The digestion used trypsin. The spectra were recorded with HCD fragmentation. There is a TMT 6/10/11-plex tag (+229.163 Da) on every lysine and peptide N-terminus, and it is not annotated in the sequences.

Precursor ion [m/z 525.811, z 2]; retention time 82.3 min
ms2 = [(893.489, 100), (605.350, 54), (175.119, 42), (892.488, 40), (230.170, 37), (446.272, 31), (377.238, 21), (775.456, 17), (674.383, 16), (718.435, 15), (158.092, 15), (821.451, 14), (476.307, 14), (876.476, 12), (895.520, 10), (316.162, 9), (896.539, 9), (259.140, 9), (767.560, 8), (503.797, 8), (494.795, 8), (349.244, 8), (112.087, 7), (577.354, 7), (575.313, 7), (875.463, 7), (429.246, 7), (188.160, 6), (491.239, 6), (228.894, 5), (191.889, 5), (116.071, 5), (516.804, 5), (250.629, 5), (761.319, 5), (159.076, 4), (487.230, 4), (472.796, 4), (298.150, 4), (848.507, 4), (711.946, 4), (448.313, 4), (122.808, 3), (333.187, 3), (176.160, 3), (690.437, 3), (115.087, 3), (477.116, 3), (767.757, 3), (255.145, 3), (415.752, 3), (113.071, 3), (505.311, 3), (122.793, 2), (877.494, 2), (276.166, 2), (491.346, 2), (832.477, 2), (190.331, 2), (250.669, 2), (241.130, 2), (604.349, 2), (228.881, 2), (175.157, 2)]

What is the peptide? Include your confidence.
FVEIGTR
Match probability: 99%

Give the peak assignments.
605.350 b3, 175.119 y1, 230.170 cleaved tag, 446.272 y4, 377.238 b1, 775.456 b5, 674.383 y6, 718.435 b4, 158.092 y1-NH3, 476.307 b2, 316.162 y3-NH3, 259.140 y2-NH3, 349.244 a1, 112.087 immonium R-NH3, 577.354 a3, 575.313 y5, 429.246 y4-NH3, 516.804 prec-H2O 2+, 159.076 internal-GT, 448.313 a2, 333.187 y3, 690.437 a4, 276.166 y2